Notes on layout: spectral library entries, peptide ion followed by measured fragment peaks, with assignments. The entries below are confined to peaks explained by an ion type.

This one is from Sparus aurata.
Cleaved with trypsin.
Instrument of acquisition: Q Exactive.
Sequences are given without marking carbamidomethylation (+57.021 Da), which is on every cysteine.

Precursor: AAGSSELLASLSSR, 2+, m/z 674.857
[115.087,18%] a2
[143.081,36%] b2
[145.060,5%] internal-GS
[175.118,7%] y1
[185.128,4%] internal-LA
[200.102,14%] b3
[217.082,5%] internal-SE
[287.134,8%] b4
[312.155,6%] internal-SEL-18
[330.164,6%] internal-SEL
[349.182,9%] y3
[462.265,9%] y4
[485.194,5%] b6-18
[549.298,46%] y5
[598.284,5%] b7-18
[616.289,5%] b7
[620.335,100%] y6
[733.419,82%] y7
[846.503,39%] y8
[975.546,21%] y9
[1062.577,33%] y10
[1206.625,14%] y12
Match confidence: near certain, 99%

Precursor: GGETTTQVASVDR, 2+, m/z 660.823
[101.071,7%] immonium Q
[102.055,20%] immonium E
[115.050,18%] b2
[159.076,7%] internal-AS
[175.108,7%] internal-TT-28
[175.119,41%] y1
[185.092,21%] internal-TT-18
[187.071,9%] internal-GE
[203.102,8%] internal-TT
[213.087,16%] internal-ET-18
[216.098,8%] a3
[230.113,10%] internal-TQ
[231.097,12%] internal-ET
[244.092,30%] b3
[273.119,6%] y2-17
[290.145,12%] y2
[327.129,9%] b4-18
[345.140,20%] b4
[389.214,7%] y3
[428.179,10%] b5-18
[476.247,31%] y4
[547.283,100%] y5
[646.351,66%] y6
[757.376,7%] y7-17
[774.409,49%] y7
[875.456,55%] y8
[976.505,40%] y9
[1077.545,9%] y10
Match confidence: near certain, 99%

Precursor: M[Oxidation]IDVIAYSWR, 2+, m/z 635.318
[136.076,50%] immonium Y
[175.119,24%] y1
[233.131,87%] a2
[261.126,45%] b2
[376.152,84%] b3
[611.294,31%] y4
[682.328,74%] y5
[795.409,100%] y6
[894.477,31%] y7
[1009.505,99%] y8
Match confidence: near certain, 99%

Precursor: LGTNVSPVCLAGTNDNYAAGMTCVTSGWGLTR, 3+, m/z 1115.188
[276.166,24%] y2
[357.157,10%] internal-PVC
[446.271,45%] y4
[467.262,9%] b5-18
[485.271,16%] b5
[554.290,12%] b6-18
[572.302,17%] b6
[632.349,11%] y5
[689.371,51%] y6
[776.406,65%] y7
[877.451,100%] y8
[976.525,42%] y9
[1041.545,15%] b10
[1095.557,12%] b11-17
[1112.580,13%] b11
[1136.551,42%] y10
[1237.599,83%] y11
[1368.639,12%] y12
[1425.658,78%] y13
[1496.690,42%] y14
[1567.728,18%] y15
Match confidence: near certain, 99%